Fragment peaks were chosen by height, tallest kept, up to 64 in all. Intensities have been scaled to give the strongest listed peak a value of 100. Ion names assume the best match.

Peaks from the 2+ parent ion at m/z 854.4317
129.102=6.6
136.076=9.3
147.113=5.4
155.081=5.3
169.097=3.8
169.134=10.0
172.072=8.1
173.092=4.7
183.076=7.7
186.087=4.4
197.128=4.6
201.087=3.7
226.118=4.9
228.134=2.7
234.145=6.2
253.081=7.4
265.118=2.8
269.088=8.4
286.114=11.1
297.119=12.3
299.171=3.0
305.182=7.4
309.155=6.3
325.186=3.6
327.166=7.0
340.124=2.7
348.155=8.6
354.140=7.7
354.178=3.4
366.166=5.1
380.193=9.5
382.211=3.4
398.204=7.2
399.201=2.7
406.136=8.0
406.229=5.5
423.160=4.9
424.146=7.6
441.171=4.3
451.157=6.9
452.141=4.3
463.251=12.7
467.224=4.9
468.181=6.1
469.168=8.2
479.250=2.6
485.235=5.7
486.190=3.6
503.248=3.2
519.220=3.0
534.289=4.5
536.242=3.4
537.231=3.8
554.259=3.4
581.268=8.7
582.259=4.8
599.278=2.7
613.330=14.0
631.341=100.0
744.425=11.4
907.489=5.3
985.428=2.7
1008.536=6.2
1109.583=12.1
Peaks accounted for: 147.113 (y1 +K) | 234.145 (y2 +S) | 305.182 (y3 +A) | 406.229 (y4 +T) | 463.251 (y5 +G) | 534.289 (y6 +A) | 631.341 (y7 +P) | 744.425 (y8 +I) | 907.489 (y9 +Y) | 1008.536 (y10 +T) | 1109.583 (y11 +T) | 201.087 (b2 +EA) | 486.190 (b5 +NGN) | 599.278 (b6 +I) | 129.102 (y1-H2O) | 613.330 (y7-H2O) | 183.076 (b2-H2O) | 297.119 (b3-H2O) | 354.140 (b4-H2O) | 468.181 (b5-H2O) | 469.168 (b5-NH3) | 581.268 (b6-H2O) | 173.092 (a2) | 169.097 (internal-PA) | 172.072 (internal-NG) | 186.087 (internal-AN) | 226.118 (internal-PAG) | 228.134 (internal-NI) | 265.118 (internal-TY) | 286.114 (internal-NGN) | 327.166 (internal-PAGT) | 348.155 (internal-TTY-H2O) | 366.166 (internal-TTY) | 398.204 (internal-PAGTA) | 399.201 (internal-NGNI) | 479.250 (internal-ITTY) | 485.235 (internal-PAGTAS) | 136.076 (immonium Y)
Candidates:
  EANGNITTYIPAGTASK: 0.99
PTMs: none
Error: +0.8 ppm
Backbone bonds with an ion: 13 of 16
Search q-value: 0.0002
Observed mass: 1706.849 Da

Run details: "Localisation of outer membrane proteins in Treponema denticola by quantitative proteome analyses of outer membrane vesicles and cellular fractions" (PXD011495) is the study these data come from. The sample derives from Treponema denticola ATCC 35405. Recorded for this sample: strain: ATCC 35405. Protease used: trypsin. Note that the instrument was Q Exactive.